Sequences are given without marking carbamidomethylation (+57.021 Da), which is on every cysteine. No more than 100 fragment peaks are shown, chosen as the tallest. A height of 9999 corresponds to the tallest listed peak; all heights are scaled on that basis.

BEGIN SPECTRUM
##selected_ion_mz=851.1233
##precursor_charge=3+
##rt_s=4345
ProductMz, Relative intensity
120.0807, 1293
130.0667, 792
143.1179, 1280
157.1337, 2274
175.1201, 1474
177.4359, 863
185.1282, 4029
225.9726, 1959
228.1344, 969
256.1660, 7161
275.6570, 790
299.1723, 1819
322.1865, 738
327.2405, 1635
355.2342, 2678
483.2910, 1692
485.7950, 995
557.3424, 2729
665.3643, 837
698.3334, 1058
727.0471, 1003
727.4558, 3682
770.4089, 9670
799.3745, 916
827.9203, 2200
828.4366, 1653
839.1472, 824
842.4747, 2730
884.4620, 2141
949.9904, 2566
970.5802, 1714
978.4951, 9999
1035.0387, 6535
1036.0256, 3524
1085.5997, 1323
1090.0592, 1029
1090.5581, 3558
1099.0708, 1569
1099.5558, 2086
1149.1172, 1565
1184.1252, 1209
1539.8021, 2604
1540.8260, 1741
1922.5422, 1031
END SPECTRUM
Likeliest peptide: ALAVQLGMLDPDEIDKDGIPLTAR (prob. 0.99)
Theoretical neutral mass: 2550.3363 Da; Precursor error: +4.6 ppm; Order taken from the database: A1-L2, P11-I14, G18-I19, P20-A23
Matched peaks: 157.1337 (a2), 175.1201 (y1), 185.1282 (b2), 228.1344 (int. VQ), 256.1660 (b3), 299.1723 (int. AVQ), 327.2405 (a4), 355.2342 (b4), 483.2910 (b5), 485.7950 (y9++), 557.3424 (y5), 727.4558 (y7), 770.4089 (y14++), 827.9203 (y15++), 842.4747 (y8), 884.4620 (y16++), 949.9904 (y17++), 970.5802 (y9), 978.4951 (y18++), 1035.0387 (y19++), 1085.5997 (y10), 1090.0592 (y20-H2O++), 1090.5581 (y20-NH3++), 1099.0708 (y20++), 1184.1252 (y22++), 1539.8021 (y14)

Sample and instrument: Biological source: Scophthalmus maximus. Recorded for this sample: material: liver lipid droplets; time: 48 hours post-injection; treatment: PBS injection (control). Protease for the digest: trypsin. Peptides were fragmented with HCD and the spectra were recorded on Q Exactive HF.